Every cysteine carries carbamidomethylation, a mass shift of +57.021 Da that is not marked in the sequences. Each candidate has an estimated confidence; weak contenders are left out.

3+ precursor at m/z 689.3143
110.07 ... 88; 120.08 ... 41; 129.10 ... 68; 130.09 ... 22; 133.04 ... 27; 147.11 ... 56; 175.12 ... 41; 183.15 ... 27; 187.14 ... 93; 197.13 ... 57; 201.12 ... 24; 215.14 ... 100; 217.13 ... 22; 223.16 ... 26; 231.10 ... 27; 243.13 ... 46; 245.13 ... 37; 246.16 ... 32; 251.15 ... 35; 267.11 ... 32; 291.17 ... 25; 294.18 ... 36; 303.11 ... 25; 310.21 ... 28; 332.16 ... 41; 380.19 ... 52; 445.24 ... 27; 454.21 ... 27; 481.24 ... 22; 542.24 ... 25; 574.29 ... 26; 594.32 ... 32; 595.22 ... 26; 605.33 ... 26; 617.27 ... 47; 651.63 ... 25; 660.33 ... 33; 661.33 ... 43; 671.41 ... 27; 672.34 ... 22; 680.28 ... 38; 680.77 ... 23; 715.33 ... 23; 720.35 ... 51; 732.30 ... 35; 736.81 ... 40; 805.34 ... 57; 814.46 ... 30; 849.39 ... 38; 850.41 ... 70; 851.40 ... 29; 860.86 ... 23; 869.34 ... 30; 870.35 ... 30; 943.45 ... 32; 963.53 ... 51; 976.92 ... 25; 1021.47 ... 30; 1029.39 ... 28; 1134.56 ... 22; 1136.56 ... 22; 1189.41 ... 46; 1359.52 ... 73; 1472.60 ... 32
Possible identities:
- ITLEHLGICCHDYCFK (confident, 99%)
Modifications: only the fixed ones; Matched intensity: 55%; Protein match: Zinc finger protein 185 with LIM domain (ZNF185, A0A3Q1MPD6); Protein positions: 640-655; Measured neutral mass: 2064.921 Da
Peak identities:
110.07 ... 88 Imm-H; 120.08 ... 41 Imm-F; 129.10 ... 68 y1-18; 130.09 ... 22 y1-17; 133.04 ... 27 Imm-C(cam); 147.11 ... 56 y1; 175.12 ... 41 n/a; 183.15 ... 27 n/a; 187.14 ... 93 a2; 197.13 ... 57 b2-18; 201.12 ... 24 n/a; 215.14 ... 100 b2; 217.13 ... 22 n/a; 223.16 ... 26 HL-28 internal; 231.10 ... 27 n/a; 243.13 ... 46 LE internal; 245.13 ... 37 n/a; 246.16 ... 32 n/a; 251.15 ... 35 HL internal; 267.11 ... 32 EH internal; 291.17 ... 25 n/a; 294.18 ... 36 y2; 303.11 ... 25 n/a; 310.21 ... 28 b3-18; 332.16 ... 41 n/a; 380.19 ... 52 LEH internal; 445.24 ... 27 n/a; 454.21 ... 27 y3; 481.24 ... 22 TLEH internal; 542.24 ... 25 n/a; 574.29 ... 26 n/a; 594.32 ... 32 b5; 595.22 ... 26 y8^2+; 605.33 ... 26 n/a; 617.27 ... 47 y4; 651.63 ... 25 n/a; 660.33 ... 33 n/a; 661.33 ... 43 n/a; 671.41 ... 27 n/a; 672.34 ... 22 n/a; 680.28 ... 38 n/a; 680.77 ... 23 n/a; 715.33 ... 23 n/a; 720.35 ... 51 n/a; 732.30 ... 35 y5; 736.81 ... 40 y11^2+; 805.34 ... 57 y12^2+; 814.46 ... 30 n/a; 849.39 ... 38 n/a; 850.41 ... 70 n/a; 851.40 ... 29 n/a; 860.86 ... 23 y13-18^2+; 869.34 ... 30 n/a; 870.35 ... 30 n/a; 943.45 ... 32 n/a; 963.53 ... 51 n/a; 976.92 ... 25 y15^2+; 1021.47 ... 30 n/a; 1029.39 ... 28 y7; 1134.56 ... 22 n/a; 1136.56 ... 22 n/a; 1189.41 ... 46 y8; 1359.52 ... 73 y10; 1472.60 ... 32 y11

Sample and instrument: This sample is of Bos taurus origin. Sample details: strain: Holstein; material: rumen epithelium. Protease: trypsin. MS/MS on Q Exactive HF, fragmentation by HCD.